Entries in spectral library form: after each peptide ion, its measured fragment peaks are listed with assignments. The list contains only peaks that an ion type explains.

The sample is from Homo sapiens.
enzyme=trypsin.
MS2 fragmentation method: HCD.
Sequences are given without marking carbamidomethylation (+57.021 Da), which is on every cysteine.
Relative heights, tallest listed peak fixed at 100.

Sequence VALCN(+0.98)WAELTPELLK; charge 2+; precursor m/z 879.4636
102.055 4 imm(E)
129.102 12 y1-H2O
130.086 9 y1-NH3
133.043 23 imm(C(cam))
143.118 15 a2
147.112 18 y1
159.092 9 imm(W)
171.112 57 b2
227.102 15 PE internal
246.127 9 LC-CO internal
260.196 13 y2
274.120 27 LC internal
276.066 9 CN(+0.98) internal
284.195 28 b3
340.185 18 PEL internal
345.159 4 ALC internal
373.152 4 N(+0.98)WA internal
373.281 12 y3
389.148 7 LCN(+0.98) internal
416.231 7 a4
444.224 4 b4
453.268 9 PELL internal
462.140 17 CN(+0.98)W internal
533.183 4 CN(+0.98)WA internal
559.253 3 b5
599.374 100 y5
700.423 40 y6
737.857 9 y12²⁺
738.363 11 y12²⁺+i
813.503 27 y7
924.545 5 y8-H2O
942.548 37 y8
1013.584 90 y9
1199.657 24 y10
1314.693 45 y11
1474.703 11 y12
Match confidence: 99%

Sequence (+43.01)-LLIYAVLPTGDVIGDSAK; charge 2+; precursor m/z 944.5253
130.086 5 y1-NH3
136.076 18 imm(Y)
147.113 4 y1
157.097 19 b1
171.113 5 AV internal
201.123 6 y2-NH3
270.181 65 b2
383.265 53 b3
477.230 11 y5
546.330 49 b4
590.319 7 y6
617.369 44 b5
689.389 7 y7
716.423 7 b6
962.485 8 y10
1059.531 100 y11
1172.621 33 y12
1271.693 17 y13
1342.714 18 y14
1505.781 11 y15
Match confidence: 99%